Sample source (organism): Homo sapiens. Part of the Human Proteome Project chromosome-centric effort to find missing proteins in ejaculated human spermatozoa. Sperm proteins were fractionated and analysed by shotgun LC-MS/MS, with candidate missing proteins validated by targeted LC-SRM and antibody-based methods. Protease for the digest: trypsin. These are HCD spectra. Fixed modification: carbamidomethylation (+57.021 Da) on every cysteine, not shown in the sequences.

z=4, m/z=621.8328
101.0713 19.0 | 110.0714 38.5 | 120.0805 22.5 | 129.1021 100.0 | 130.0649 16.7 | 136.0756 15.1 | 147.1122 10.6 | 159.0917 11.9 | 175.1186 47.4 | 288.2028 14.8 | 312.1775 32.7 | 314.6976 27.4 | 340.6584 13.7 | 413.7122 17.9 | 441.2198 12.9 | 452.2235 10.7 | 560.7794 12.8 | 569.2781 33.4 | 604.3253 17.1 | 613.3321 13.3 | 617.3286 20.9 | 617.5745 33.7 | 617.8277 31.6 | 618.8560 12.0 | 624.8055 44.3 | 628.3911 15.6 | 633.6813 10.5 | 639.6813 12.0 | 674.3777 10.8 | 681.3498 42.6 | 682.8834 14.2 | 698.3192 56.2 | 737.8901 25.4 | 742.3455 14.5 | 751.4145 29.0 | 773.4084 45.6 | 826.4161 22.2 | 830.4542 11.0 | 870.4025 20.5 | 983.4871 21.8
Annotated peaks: y(5) 698.3192, y(1) 175.1186, b(13) 2+ 773.4084, b(10) 2+ 624.8055, b(11) 2+ 681.3498, H immonium 110.0714, precursor-NH3 4+ 617.5745, y(4) 569.2781, y(2) 312.1775, precursor-NH3 4+ 13C 617.8277, y(12) 2+ 751.4145, b(12) 2+ 737.8901, y(6) 826.4161, b(8) 983.4871, precursor-H2O 4+ 617.3286, b(7) 870.4025, Q immonium 101.0713, y(6) 2+ 413.7122, b(6) 742.3455, y(11) 2+ 682.8834, y(5)-H2O 2+ 340.6584, y(3) 441.2198, b(9) 2+ 560.7794, y(10) 2+ 618.8560, y(11)-NH3 2+ 674.3777
Best match: EREQAQQLHQLLALKEQEHR - 99%
Formula: C105H174N36O34 | Calculated monoisotopic mass: 2483.2993 Da | Error: +1.1 ppm | Explained intensity: 69% | Cleavages seen: 14 of 19 | Source protein: Leucine-rich repeat and coiled-coil domain-containing protein 1 (LRRCC1, Q9C099) | Position in protein: 570-589 | Organism: Homo sapiens | Measured neutral mass: 2483.302 Da